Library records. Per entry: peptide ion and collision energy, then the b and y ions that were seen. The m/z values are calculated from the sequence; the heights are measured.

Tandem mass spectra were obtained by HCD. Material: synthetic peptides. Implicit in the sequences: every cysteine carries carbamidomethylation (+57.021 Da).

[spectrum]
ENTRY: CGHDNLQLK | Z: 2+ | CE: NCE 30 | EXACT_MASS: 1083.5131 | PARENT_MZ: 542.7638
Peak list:
147.113:45 (y1)
218.059:7 (b2)
260.197:35 (y2)
349.140:7 (b6 2+)
355.118:16 (b3)
388.255:7 (y3)
413.169:13 (b7 2+)
434.238:100 (y7 2+)
462.749:20 (y8 2+)
470.145:11 (b4)
501.340:6 (y4)
584.188:12 (b5)
615.382:15 (y5)
697.272:28 (b6)
730.409:36 (y6)
825.331:52 (b7)
867.468:17 (y7)
924.490:2 (y8)
938.415:23 (b8)

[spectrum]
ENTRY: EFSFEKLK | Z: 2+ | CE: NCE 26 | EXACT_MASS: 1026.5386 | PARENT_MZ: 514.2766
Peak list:
147.113:21 (y1)
260.197:11 (y2)
277.118:21 (b2)
332.705:5 (y5 2+)
364.150:7 (b3)
376.221:23 (y6 2+)
388.292:18 (y3)
449.755:21 (y7 2+)
511.219:1 (b4)
517.334:27 (y4)
640.261:1 (b5)
664.403:25 (y5)
751.435:100 (y6)
768.356:1 (b6)
881.440:8 (b7)
898.503:4 (y7)

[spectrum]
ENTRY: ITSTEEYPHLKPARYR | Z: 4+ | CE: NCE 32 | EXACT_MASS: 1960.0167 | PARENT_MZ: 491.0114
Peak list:
175.119:13 (y1)
215.139:27 (b2)
331.690:5 (y5 2+)
347.542:5 (y8 3+)
379.893:11 (y9 3+)
434.247:5 (y10 3+)
452.280:11 (y7 2+)
520.276:6 (y12 3+)
520.809:13 (y8 2+)
553.958:21 (y13 3+)
569.336:100 (y9 2+)
582.969:18 (y14 3+)
596.309:7 (b15 3+)
650.333:4 (b11 2+)
650.867:51 (y10 2+)
662.373:9 (y5)
715.389:71 (y11 2+)
779.910:84 (y12 2+)
830.434:42 (y13 2+)
873.950:8 (y14 2+)